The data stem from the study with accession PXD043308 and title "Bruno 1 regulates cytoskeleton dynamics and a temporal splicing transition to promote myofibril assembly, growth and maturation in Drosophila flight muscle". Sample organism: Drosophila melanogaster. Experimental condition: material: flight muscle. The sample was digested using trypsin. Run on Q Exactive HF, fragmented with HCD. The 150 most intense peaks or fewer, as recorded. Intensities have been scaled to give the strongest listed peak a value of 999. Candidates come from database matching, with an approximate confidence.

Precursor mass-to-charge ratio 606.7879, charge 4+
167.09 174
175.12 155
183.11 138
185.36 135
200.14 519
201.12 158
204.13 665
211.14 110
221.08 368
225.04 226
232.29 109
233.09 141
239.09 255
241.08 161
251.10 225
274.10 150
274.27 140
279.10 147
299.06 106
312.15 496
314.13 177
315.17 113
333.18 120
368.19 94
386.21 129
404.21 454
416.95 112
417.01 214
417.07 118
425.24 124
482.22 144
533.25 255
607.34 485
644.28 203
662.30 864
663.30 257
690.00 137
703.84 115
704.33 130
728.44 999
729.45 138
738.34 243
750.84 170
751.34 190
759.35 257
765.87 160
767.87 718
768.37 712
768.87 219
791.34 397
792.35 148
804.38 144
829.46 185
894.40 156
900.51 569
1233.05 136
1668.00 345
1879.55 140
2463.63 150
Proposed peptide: [Carbamidomethyl]-NLEHDLDNLREQVEEEAEGK
Certainty: speculative, 15%
Alternatives: NLEH[Carbamidomethyl]DLDNLREQVEEEAEGK (speculative, 15%)
Positional isomers that this scan does not fully resolve.
Fragment ions, taking the likeliest candidate: y(3)++ (167.09); y(2) (204.13); y(3)-H2O (315.17); y(3) (333.18); a(3) (386.21); y(4) (404.21); y(5) (533.25); y(6)-H2O (644.28); y(6) (662.30); y(6) M+1 (663.30); b(11)++ (703.84); b(12)-NH3++ (759.35); y(13)++ (765.87); b(12)++ (767.87); b(12)++ M+1 (768.37); b(12)++ M+2 (768.87); y(7) (791.34); y(7) M+1 (792.35); b(7) (894.40)